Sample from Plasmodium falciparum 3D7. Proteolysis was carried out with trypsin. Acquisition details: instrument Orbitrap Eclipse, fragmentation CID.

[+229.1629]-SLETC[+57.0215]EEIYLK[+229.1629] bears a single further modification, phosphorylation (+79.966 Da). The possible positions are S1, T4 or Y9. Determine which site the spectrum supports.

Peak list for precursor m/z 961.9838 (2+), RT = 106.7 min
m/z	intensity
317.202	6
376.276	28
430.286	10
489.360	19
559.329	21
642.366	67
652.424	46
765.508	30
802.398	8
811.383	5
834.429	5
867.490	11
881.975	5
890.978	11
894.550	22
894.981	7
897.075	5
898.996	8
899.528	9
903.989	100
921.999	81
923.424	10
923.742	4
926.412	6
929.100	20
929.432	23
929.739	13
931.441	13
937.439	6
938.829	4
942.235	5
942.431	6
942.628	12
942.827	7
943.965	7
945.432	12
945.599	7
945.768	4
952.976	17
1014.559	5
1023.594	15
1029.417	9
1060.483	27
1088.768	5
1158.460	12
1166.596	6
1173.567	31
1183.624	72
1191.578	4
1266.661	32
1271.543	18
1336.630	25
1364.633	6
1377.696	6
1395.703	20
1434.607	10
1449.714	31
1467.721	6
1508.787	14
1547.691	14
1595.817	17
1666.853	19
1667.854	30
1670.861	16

Site = T4; peptide = [+229.1629]-SLET[+79.9663]C[+57.0215]EEIYLK[+229.1629]. Checked against b2 at 430.286, b3 at 559.329 and y8 at 1364.633: T4 fits, no fit for S1. For y3 at 652.424, y4 at 765.508 and y7 at 1183.624, T4 gives a match and placement on Y9 gives none.

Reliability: 99%
Fragment matches: b1 (317.20), y1 (376.28), b2 (430.29), y2 (489.36), b3 (559.33), b4-H3PO4 (642.37), y3 (652.42), y4 (765.51), b5-H3PO4 (802.40), y5 (894.55), b6-H3PO4 (931.44), parent-H2O^2 (952.98), y6 (1023.59), b6 (1029.42), b7-H3PO4 (1060.48), b7 (1158.46), y7-NH3 (1166.60), b8-H3PO4 (1173.57), y7 (1183.62), y8-H3PO4 (1266.66), b8 (1271.54), b9-H3PO4 (1336.63), y8 (1364.63), y9-H3PO4 (1395.70), b9 (1434.61), b10-H3PO4 (1449.71), y10-H3PO4 (1508.79), b10 (1547.69)